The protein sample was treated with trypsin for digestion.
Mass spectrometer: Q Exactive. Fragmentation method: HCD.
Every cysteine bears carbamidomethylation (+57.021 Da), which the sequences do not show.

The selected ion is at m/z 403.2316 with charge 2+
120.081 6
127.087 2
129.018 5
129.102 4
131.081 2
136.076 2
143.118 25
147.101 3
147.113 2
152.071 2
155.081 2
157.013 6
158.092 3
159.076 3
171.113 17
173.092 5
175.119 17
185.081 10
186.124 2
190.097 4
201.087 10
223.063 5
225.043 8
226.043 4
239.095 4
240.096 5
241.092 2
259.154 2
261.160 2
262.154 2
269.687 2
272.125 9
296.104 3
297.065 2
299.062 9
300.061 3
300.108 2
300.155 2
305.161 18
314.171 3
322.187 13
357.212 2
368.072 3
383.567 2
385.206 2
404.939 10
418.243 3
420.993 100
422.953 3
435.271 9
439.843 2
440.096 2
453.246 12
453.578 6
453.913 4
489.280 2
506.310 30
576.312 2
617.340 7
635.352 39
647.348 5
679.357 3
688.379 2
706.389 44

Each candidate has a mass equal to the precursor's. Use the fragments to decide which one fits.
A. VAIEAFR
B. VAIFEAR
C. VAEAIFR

C, peptide VAEAIFR. Matched b and y ions stand at 5 for A, 4 for B and 8 for C.

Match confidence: firm
Fragment matches:
120.081	immonium F
143.118	a2
158.092	y1-NH3
171.113	b2
173.092	internal AE-CO
175.119	y1
201.087	internal AE
261.160	internal IF
272.125	internal AEA
300.155	b3
305.161	y2-NH3
314.171	internal EAI
322.187	y2
385.206	internal AEAI
418.243	y3-NH3
435.271	y3
489.280	y4-NH3
506.310	y4
617.340	y5-H2O
635.352	y5
688.379	y6-H2O
706.389	y6